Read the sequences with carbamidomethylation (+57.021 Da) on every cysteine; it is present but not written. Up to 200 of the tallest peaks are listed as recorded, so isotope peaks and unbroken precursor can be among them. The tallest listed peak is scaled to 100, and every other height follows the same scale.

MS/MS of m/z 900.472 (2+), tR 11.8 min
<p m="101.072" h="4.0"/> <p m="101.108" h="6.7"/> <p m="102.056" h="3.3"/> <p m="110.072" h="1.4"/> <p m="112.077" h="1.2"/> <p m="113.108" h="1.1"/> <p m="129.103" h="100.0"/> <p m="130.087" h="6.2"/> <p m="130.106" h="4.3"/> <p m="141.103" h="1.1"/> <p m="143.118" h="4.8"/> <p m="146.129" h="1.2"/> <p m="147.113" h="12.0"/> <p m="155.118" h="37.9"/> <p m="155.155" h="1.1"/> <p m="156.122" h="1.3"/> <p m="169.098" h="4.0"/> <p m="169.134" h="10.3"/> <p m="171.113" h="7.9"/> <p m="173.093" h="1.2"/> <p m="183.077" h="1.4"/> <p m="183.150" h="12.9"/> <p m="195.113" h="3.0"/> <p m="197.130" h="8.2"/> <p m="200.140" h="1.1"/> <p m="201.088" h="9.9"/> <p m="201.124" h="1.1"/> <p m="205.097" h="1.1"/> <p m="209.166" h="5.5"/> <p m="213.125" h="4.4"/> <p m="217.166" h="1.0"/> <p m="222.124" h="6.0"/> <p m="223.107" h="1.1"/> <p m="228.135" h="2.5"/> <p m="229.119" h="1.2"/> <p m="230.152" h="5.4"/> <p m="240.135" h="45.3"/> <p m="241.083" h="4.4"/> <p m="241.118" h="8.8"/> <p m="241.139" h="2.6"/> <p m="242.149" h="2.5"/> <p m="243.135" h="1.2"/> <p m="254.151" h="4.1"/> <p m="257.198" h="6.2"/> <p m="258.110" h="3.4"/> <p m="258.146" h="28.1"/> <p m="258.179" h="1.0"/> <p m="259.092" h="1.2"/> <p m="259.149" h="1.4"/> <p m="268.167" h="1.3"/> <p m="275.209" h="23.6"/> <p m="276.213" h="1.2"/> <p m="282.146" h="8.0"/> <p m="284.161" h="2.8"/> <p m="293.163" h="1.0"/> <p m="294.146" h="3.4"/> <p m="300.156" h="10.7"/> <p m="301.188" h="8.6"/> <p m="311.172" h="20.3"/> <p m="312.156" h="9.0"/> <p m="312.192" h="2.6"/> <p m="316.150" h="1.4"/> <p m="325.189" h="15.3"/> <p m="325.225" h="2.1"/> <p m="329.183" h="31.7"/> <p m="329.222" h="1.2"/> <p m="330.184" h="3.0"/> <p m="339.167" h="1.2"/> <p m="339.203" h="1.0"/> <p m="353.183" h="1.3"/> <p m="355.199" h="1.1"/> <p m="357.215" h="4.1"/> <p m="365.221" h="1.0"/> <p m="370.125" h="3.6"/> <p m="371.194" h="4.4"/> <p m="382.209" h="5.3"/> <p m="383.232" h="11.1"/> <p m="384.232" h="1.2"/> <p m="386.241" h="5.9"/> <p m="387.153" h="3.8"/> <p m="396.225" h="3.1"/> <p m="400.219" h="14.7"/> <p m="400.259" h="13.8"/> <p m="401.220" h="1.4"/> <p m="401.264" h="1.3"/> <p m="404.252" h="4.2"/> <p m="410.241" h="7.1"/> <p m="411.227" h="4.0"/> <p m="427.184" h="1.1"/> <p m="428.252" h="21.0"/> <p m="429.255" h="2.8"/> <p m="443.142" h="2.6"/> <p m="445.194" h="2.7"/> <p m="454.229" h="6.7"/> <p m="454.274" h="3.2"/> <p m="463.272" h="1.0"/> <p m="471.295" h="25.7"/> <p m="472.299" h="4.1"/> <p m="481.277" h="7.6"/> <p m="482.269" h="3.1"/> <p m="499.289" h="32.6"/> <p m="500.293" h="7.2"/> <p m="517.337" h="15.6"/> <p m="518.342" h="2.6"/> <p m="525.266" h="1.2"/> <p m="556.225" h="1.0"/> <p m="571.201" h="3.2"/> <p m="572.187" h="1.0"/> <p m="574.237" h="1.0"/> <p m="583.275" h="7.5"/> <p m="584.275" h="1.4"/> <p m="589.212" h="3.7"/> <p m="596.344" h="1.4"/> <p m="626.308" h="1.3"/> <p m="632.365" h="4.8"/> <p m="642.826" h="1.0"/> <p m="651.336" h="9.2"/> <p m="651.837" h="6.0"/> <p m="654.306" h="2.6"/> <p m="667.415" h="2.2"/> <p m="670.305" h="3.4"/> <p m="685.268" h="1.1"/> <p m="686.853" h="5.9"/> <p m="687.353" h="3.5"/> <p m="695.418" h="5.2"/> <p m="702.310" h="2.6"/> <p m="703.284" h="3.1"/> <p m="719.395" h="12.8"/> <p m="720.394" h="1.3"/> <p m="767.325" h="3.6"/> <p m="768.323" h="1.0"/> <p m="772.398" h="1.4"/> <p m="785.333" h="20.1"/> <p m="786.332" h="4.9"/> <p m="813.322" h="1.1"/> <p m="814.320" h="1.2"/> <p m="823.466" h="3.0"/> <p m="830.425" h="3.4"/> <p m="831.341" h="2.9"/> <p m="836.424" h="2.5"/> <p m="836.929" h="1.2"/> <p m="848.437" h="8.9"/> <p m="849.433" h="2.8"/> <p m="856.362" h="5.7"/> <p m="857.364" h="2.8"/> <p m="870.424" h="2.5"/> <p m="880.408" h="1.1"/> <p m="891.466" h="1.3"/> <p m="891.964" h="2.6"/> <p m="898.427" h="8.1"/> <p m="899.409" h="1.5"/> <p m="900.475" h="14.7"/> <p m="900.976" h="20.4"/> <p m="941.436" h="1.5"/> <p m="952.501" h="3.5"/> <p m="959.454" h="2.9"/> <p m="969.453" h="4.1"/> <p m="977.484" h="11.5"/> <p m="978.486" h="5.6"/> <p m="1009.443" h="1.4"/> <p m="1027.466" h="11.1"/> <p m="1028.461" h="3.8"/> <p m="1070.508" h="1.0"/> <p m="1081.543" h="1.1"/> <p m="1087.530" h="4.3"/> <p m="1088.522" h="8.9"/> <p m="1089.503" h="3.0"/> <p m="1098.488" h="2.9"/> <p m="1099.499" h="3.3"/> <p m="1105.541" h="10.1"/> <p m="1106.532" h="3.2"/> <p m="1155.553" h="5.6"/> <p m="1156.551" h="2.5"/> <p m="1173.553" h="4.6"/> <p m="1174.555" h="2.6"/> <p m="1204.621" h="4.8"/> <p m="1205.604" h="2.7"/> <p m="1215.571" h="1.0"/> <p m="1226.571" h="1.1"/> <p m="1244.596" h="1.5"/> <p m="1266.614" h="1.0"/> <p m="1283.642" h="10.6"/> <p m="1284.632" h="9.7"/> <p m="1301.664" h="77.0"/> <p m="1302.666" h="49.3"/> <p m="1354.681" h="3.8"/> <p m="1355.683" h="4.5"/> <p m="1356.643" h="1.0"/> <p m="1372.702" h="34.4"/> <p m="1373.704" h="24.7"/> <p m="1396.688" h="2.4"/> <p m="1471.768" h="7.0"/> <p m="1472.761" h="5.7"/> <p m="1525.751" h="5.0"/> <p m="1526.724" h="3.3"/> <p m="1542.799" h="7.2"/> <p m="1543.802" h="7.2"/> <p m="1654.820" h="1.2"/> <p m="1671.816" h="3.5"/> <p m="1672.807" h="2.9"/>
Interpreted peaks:
y1 147.113
y2 275.209
y3 404.252
y4 517.337
y5 632.365
y6 719.395
y7 848.437
y8 977.484
y9 1105.541
y10 1204.621
y11 1301.664
y11^2 651.336
y12 1372.702
y12^2 686.853
y13 1471.768
y14 1542.799
y15^2 836.424
b2 258.146
b3 329.183
b4 428.252
b5 499.289
b6 596.344
b7 695.418
b8 823.466
b14 1525.751
y1-18 129.103
y1-17 130.087
y2-18 257.198
y2-17 258.179
y3-18 386.241
y7-18 830.425
y9-18 1087.530
y9-17 1088.522
y11-18 1283.642
y11-17^2 642.826
y12-18 1354.681
y12-17 1355.683
y15-17 1654.820
b2-18 240.135
b2-17 241.118
b3-18 311.172
b3-17 312.156
b4-18 410.241
b4-17 411.227
b5-18 481.277
a1 101.108
a2 230.152
a3 301.188
a4 400.259
a5 471.295
a7 667.415
parent-18^2 891.466
parent-17^2 891.964
parent^2 900.475
int AP-28 141.103
int AV-28 143.118
int AP 169.098
int PV-28 169.134
int AV 171.113
int EA-28 173.093
int EA-18 183.077
int PV 197.130
int VQ-28 200.140
int EA 201.088
int DL-28 201.124
int VQ 228.135
int DL 229.119
int EE-18 241.083
int AVA 242.149
int LE 243.135
int QE 258.110
int EE 259.092
int VAP 268.167
int EAV-18 282.146
int EAV 300.156
int SDL 316.150
int PVQ 325.189
int AVAP 339.203
int EAVA 371.194
int QEE 387.153
int APVQ 396.225
int ESDL 445.194
int PVQE 454.229
int PVQEE 583.275
int PVQEES 670.305
imm. Q 101.072
imm. E 102.056
y1-18 isotope 130.106
b2-18 isotope 241.139
b2 isotope 259.149
y2 isotope 276.213
b3 isotope 330.184
a4 isotope 401.264
b4 isotope 429.255
a5 isotope 472.299
b5 isotope 500.293
y4 isotope 518.342
int PVQEE isotope 584.275
y11^2 isotope 651.837
y12^2 isotope 687.353
y6 isotope 720.394
y15^2 isotope 836.929
y7 isotope 849.433
parent^2 isotope 900.976
y8 isotope 978.486
y11 isotope 1302.666
y12 isotope 1373.704
y13 isotope 1472.761
y14 isotope 1543.802
ID: KEAVAPVQEESDLEKK [very high, 99%]
Matched intensity: 76% | Bonds covered: 15 of 15 | From protein: Cytoplasmic dynein 1 intermediate chain 2 (DYNC1I2, Q13409) | Observed mass: 1798.929 Da

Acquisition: Taxonomy: Homo sapiens. Digestion was done with trypsin. For these spectra the fragmentation method was HCD.